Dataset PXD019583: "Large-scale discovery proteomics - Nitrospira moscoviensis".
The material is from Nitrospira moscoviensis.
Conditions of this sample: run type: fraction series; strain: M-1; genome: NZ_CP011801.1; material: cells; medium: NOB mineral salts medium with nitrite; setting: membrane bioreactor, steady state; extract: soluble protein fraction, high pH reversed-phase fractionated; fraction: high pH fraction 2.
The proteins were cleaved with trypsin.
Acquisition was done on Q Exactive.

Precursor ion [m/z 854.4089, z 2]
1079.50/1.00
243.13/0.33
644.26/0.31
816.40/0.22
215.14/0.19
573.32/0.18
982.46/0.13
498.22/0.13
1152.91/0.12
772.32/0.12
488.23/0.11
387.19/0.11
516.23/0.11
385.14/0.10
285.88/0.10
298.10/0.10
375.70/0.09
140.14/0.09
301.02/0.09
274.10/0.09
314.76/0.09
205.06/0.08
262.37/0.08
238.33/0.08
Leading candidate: IEADSLPPIGAHAGDSSA
Certainty: 0.90
Next best: none found
Mods: none
Chemical formula: C72H114N20O28
Calculated monoisotopic mass: 1706.8111 Da
Cleavages seen: 6 of 17
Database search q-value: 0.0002
Source protein: Putative transporter subunit: ATP-binding component of ABC superfamily (ybbA, A0A0K2G6Z6)
Order not fixed by the main ion series: I1-E2, A3-S5, P8-I9, G10-A11, H12-A18
Peak annotations: 644.26: y7+ | 772.32: y9+ | 982.46: y11+ | 1079.50: y12+ | 243.13: b2+ | 516.23: b5+ | 498.22: b5-H2O+ | 215.14: a2+ | 274.10: internal ADS | 387.19: internal ADSL | 573.32: internal PPIGAH